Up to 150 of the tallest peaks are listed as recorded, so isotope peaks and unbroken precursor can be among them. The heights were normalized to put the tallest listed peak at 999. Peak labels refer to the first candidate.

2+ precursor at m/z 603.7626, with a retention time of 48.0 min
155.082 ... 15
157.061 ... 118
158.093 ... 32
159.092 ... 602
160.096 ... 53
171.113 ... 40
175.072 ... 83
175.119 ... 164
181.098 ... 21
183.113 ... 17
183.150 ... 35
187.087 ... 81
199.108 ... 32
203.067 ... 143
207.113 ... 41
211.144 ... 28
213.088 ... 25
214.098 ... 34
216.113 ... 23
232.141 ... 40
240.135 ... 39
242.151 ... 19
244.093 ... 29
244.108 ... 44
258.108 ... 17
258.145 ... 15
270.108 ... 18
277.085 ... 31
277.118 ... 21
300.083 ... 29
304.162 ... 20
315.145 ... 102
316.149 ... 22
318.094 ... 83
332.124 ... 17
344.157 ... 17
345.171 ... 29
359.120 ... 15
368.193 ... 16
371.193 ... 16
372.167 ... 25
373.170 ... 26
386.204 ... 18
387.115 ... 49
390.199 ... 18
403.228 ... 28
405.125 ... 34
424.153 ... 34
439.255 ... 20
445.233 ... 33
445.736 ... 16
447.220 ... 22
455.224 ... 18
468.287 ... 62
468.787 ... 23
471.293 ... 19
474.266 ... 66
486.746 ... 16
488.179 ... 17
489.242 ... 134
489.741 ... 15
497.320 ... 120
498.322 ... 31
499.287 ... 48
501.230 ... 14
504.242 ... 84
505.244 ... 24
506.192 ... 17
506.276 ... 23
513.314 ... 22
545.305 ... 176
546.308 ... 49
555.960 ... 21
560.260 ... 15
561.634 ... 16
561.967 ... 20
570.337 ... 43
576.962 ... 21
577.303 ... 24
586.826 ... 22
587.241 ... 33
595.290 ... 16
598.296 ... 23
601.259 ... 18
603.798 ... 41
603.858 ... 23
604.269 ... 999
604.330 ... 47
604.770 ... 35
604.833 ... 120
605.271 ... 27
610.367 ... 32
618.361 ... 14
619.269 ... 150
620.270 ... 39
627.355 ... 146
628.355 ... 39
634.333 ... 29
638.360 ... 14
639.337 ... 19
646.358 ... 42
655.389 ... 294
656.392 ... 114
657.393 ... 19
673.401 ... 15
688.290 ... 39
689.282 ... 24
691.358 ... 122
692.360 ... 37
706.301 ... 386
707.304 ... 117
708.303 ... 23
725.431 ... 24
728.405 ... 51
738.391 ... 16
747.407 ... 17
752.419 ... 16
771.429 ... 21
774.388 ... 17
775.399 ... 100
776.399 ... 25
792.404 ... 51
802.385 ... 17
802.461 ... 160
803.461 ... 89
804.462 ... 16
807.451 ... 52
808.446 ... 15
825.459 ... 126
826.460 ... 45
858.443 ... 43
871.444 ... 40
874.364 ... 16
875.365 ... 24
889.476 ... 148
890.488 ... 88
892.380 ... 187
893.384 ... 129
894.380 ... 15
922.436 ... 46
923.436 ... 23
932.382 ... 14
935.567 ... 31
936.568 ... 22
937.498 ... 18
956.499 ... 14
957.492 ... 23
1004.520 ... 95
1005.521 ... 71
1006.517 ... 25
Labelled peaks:
390.20 y3 +NEK
447.22 y4 +G
504.24 y5 +G
619.27 y6 +N[+0.9840]
706.30 y7 +S
892.38 y8 +W
315.15 b3 +AGW
501.23 b4 +W
258.15 y2-H2O
373.17 y3-NH3
244.11 y5-NH3 2+
601.26 y6-H2O
688.29 y7-H2O
874.36 y8-H2O
159.09 imm(W)
160.10 imm(W) 13C
316.15 b3 13C
505.24 y5 13C
620.27 y6 13C
707.30 y7 13C
708.30 y7 13C2
893.38 y8 13C
894.38 y8 13C2
Ranking:
- AGWWSN[+0.9840]GGNEK, high
Molecular formula: C53H71N15O18 | Calculated mass: 1205.5102 Da | Mass error: +0.4 ppm | Explained intensity: 25% | Bonds covered: 6 of 10 | Organism: Chlamydomonas reinhardtii | Precursor neutral mass: 1205.511 Da | Stretches of unproven order: A1-W3, N9-K11

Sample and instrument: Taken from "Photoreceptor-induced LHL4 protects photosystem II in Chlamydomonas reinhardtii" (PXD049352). This sample is of Chlamydomonas reinhardtii origin. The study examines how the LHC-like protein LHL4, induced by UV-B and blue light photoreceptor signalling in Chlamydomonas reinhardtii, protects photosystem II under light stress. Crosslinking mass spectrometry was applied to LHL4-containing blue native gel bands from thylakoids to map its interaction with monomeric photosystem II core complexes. Mildly lysed cells crosslinked with DMTMM, thylakoids purified and separated by BN-PAGE; LHL4 bands excised, re-crosslinked, in-gel digested; 180 min LC gradient, Orbitrap Exploris 480, stepped HCD, charge 3-8. Digestion was done with trypsin. The experiment used Orbitrap Exploris 480 as its mass spectrometer.